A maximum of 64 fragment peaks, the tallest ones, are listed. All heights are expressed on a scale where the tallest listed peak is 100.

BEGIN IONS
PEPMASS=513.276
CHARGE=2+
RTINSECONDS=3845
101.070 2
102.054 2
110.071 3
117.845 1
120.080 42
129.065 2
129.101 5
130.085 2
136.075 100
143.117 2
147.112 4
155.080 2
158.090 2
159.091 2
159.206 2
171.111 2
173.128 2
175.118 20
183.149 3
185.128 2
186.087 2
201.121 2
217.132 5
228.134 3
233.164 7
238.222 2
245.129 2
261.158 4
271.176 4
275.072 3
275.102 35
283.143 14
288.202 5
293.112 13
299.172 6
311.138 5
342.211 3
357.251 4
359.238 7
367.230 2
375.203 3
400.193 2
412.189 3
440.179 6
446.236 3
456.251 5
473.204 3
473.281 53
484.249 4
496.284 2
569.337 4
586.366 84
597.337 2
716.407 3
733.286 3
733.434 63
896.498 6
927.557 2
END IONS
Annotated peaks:
| m/z | ion |
|---|---|
| 175.118 | y1+ +R |
| 288.202 | y2+ +I |
| 359.238 | y3+ +A |
| 473.281 | y4+ +N |
| 586.366 | y5+ +L |
| 733.434 | y6+ +F |
| 896.498 | y7+ +Y |
| 293.112 | b2+ +(ac)-SY |
| 440.179 | b3+ +F |
| 158.090 | y1-NH3+ |
| 271.176 | y2-NH3+ |
| 342.211 | y3-NH3+ |
| 456.251 | y4-NH3+ |
| 569.337 | y5-NH3+ |
| 716.407 | y6-NH3+ |
| 275.102 | b2-H2O+ |
| 102.054 | a1+ |
| 412.189 | a3+ |
| 185.128 | int AI |
| 186.087 | int NA |
| 228.134 | int LN |
| 233.164 | int FL-CO |
| 261.158 | int FL |
| 283.143 | int YF-CO |
| 299.172 | int LNA |
| 311.138 | int YF |
| 375.203 | int FLN |
| 446.236 | int FLNA |
| 120.080 | imm(F) |
| 136.075 | imm(Y) |
Putative peptide: (ac)-SYFLNAIR, probability 99%
Modified residues: acetylation on the N-terminus
Formula: C48H72N12O13
Theoretical neutral mass: 1024.5342 Da
Explained intensity: 88%
Backbone bonds with an ion: 7 of 7
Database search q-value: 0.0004
Precursor neutral mass: 1024.537 Da
Residues whose order the peaks leave open: none

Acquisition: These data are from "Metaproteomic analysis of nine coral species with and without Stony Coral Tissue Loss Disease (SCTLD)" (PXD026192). The enzyme used for digestion was trypsin. The mass spectrometer was Orbitrap Fusion Lumos.